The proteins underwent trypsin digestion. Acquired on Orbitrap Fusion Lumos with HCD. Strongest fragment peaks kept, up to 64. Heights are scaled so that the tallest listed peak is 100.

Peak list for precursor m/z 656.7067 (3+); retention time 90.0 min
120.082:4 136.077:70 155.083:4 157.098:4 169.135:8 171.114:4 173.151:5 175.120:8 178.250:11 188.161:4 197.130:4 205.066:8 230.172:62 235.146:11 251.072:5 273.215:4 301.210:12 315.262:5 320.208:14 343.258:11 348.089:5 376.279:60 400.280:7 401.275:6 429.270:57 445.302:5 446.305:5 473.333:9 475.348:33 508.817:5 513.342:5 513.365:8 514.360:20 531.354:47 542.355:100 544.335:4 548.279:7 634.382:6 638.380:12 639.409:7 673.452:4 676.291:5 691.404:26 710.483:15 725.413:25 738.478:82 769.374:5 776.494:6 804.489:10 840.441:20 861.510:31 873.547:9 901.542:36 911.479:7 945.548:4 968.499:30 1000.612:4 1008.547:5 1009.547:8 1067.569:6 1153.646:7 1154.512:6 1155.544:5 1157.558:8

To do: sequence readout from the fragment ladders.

The precursor ion at m/z 656.7067 carries charge 3+, so its neutral mass is 1967.098 Da.

y fragments, read from the C-terminus, starting with one water and one proton (19.018):
y1 376.279: +357.261 = K(+229.16)
y2 475.348: +99.069 = V
y3 638.380: +163.032 = M(+31.99)
y4 725.413: +87.033 = S
y5 840.441: +115.028 = D
y6 911.479: +71.038 = A
y7 968.499: +57.020 = G
y8 1067.569: +99.070 = V
Difference between MH+ and the last y ion: 900.54 = an unresolved gap

b ladder as read from the N-terminus, with a proton (1.007) as the base:
b1 301.210: +300.203 = A with the terminal +229.16
b2 429.270: +128.060 = Q
b3 542.355: +113.085 = L/I
b4 639.409: +97.054 = P
b5 738.478: +99.069 = V
b6 901.542: +163.064 = Y
b7 1000.612: +99.070 = V

Sequence matched: [+229.1629]-AQIPVYVGADSM[+31.9898]VK[+229.1629] (theoretical mass 1967.080 Da). These steps cannot tell L from I.

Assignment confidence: 0.90
Assignments: 136.077 is immonium Y, 157.098 is int(VG), 169.135 is int(PV-CO), 197.130 is int(PV), 230.172 is cleaved tag, 251.072 is int(SM[+31.9898]), 273.215 is a1+, 301.210 is b1+, 376.279 is y1+, 401.275 is a2+, 429.270 is b2+, 475.348 is y2+, 514.360 is a3+, 542.355 is b3+, 638.380 is y3+, 639.409 is b4+, 710.483 is a5+, 725.413 is y4+, 738.478 is b5+, 840.441 is y5+, 873.547 is a6+, 901.542 is b6+, 911.479 is y6+, 968.499 is y7+, 1000.612 is b7+, 1067.569 is y8+